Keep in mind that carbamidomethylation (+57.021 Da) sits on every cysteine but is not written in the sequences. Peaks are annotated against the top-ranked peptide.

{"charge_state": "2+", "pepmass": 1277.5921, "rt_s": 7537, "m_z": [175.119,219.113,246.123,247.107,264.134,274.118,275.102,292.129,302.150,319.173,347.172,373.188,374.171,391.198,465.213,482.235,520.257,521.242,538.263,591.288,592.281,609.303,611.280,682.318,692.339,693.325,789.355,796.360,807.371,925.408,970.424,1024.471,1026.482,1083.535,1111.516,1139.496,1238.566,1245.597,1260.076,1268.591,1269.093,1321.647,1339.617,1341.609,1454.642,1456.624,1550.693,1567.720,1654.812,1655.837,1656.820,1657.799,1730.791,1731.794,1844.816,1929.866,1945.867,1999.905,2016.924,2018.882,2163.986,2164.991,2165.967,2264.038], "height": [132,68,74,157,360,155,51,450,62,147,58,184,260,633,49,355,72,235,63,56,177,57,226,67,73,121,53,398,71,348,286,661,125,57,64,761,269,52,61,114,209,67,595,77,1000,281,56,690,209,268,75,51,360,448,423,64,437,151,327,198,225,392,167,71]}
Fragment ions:
ion	m/z
y1 +R	175.119
y3 +GS	319.173
y4 +Y	482.235
y5 +E	611.280
y6 +A	682.318
y7 +N	796.360
y8 +E	925.408
y9 +V	1024.471
y10 +D	1139.496
y11 +V	1238.566
y12 +T	1339.617
y13 +D	1454.642
y14 +I	1567.720
y15 +Y	1730.791
y16 +N	1844.816
y17 +T	1945.867
y18 +A	2016.924
y19 +F	2163.986
b2 +QY	292.129
b3 +V	391.198
b4 +F	538.263
b5 +A	609.303
y3-NH3	302.150
y4-NH3	465.213
y14-NH3	1550.693
y18-NH3	1999.905
b2-H2O	274.118
b2-NH3	275.102
b3-H2O	373.188
b3-NH3	374.171
b4-H2O	520.257
b4-NH3	521.242
b5-H2O	591.288
b5-NH3	592.281
b6-H2O	692.339
b6-NH3	693.325
b7-NH3	807.371
b8-NH3	970.424
a2	264.134
prec-H2O++	1268.591
prec-NH3++	1269.093
internal FA	219.113
y15 M+1	1731.794
y19 M+1	2164.991
Peptide: QYVFATNYIDTVDVENAEYGSR - very strong
Modified residues: none; Precursor error: +1.4 ppm; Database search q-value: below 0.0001; Taxon: Bdellovibrio bacteriovorus; Observed mass: 2553.170 Da

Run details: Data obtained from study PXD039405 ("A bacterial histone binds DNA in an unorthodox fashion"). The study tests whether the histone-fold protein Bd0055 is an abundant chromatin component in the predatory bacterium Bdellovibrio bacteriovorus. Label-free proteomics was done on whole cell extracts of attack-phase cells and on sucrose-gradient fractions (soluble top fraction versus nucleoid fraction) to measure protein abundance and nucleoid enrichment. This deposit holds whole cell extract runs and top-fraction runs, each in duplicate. The sample: organism: Bdellovibrio bacteriovorus; material: cells; extract: whole cell extract; method: Q Exactive, HCD, 120 min gradient. The digestion used trypsin. Fragmentation method: HCD.